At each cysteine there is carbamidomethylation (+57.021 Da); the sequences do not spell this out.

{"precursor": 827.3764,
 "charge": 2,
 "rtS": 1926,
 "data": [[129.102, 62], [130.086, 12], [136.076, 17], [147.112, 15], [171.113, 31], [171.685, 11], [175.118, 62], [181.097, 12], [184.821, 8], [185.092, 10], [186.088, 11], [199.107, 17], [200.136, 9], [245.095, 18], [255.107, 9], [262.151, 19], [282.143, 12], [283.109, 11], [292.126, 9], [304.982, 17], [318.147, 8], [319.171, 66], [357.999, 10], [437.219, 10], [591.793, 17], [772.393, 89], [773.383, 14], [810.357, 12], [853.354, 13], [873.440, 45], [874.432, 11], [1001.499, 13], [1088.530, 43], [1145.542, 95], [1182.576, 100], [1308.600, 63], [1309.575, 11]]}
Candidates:
1. TPM[Oxidation]YGSQTPLQDGSR (confidence 0.99)
Modified residues: oxidation on M3
Calculated mass: 1652.7464 Da
Mass error: -4.9 ppm
Matched intensity: 62%
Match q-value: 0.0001
From protein: Transcription elongation factor SPT5 (Supt5h, O55201)
Protein positions: 778-792
Identified fragments:
- imm Y, 136.076
- a2, 171.113
- y1, 175.118
- b2-18, 181.097
- b2, 199.107
- internal-PM[Oxidation], 245.095
- y2, 262.151
- b3-64, 282.143
- a3, 318.147
- y3, 319.171
- y8^2, 437.219
- y7, 772.393
- y8, 873.440
- y9, 1001.499
- y10, 1088.530
- y11, 1145.542
- y12, 1308.600

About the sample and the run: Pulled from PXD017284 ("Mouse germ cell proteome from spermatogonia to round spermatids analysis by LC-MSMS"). The sample was prepared from Mus musculus. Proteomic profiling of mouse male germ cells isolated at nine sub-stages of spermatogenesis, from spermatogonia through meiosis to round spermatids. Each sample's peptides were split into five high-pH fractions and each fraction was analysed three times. Experimental condition: material: male germ cells; fraction: fraction 1. Digestion of the proteins employed trypsin. MS2 spectra: HCD, acquired on Q Exactive HF.